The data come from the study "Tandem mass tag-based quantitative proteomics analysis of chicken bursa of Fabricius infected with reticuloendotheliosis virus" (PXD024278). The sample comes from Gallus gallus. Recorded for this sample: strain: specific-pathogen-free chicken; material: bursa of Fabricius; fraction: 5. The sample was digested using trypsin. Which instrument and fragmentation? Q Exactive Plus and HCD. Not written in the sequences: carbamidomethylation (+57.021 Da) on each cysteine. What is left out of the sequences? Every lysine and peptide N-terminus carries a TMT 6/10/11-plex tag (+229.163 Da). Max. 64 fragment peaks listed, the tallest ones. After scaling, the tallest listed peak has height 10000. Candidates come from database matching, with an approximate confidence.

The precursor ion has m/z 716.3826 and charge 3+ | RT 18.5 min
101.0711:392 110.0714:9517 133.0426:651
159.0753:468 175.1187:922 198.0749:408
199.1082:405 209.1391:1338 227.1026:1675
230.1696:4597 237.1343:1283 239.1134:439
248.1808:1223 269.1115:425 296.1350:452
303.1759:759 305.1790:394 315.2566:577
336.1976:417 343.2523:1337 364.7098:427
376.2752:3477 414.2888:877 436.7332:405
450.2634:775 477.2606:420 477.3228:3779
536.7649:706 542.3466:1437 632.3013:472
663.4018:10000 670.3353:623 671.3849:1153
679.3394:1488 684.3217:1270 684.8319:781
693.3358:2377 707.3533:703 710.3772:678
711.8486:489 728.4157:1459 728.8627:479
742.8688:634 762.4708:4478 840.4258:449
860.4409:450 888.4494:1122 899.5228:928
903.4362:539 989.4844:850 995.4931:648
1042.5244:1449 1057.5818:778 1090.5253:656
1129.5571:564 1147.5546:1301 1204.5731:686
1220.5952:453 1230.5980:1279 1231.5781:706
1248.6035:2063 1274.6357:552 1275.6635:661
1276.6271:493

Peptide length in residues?
Its length is 15 residues.

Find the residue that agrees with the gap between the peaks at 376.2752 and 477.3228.
The gap comes to 101.0476. The residue that fits is threonine (T), residue mass 101.0477.

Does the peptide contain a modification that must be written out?
No, there is none to report.

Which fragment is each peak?
376.2752 (y1+ +K), 477.3228 (y2+ +T), 663.4018 (y3+ +W), 762.4708 (y4+ +V), 899.5228 (y5+ +H), 450.2634 (y5++), 1057.5818 (y7+ +GT), 710.3772 (y10++ +CTT), 343.2523 (b1+ +L), 414.2888 (b2+ +A), 542.3466 (b3+ +Q), 671.3849 (b4+ +E), 728.4157 (b5+ +G), 888.4494 (b6+ +C), 989.4844 (b7+ +T), 1090.5253 (b8+ +T), 1147.5546 (b9+ +G), 1248.6035 (b10+ +T), 693.3358 (b11++ +H), 742.8688 (b12++ +V), 1129.5571 (b9-H2O+), 1230.5980 (b10-H2O+), 1231.5781 (b10-NH3+), 684.3217 (b11-H2O++), 684.8319 (b11-NH3++), 315.2566 (a1+), 860.4409 (a6+), 159.0753 (int(TG)), 209.1391 (int(HV-CO)), 237.1343 (int(HV)), 239.1134 (int(TH)), 296.1350 (int(GTH)), 101.0711 (imm(Q)), 110.0714 (imm(H)), 133.0426 (imm(C(cam))), 230.1696 (tag ion)

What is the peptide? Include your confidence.
- LAQEGCTTGTHVWTK (firm)

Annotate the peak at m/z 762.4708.
You are looking at y4+ at m/z 762.4708, which corresponds to the last 4 residues (VWTK), charge 1+.

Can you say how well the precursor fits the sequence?
Calculated m/z 716.3822 implies an error of +0.6 ppm.

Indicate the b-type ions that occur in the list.
b1, b2, b3, b4, b5, b6, b7, b8, b9, b10, b11 and b12.

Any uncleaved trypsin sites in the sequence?
None were missed.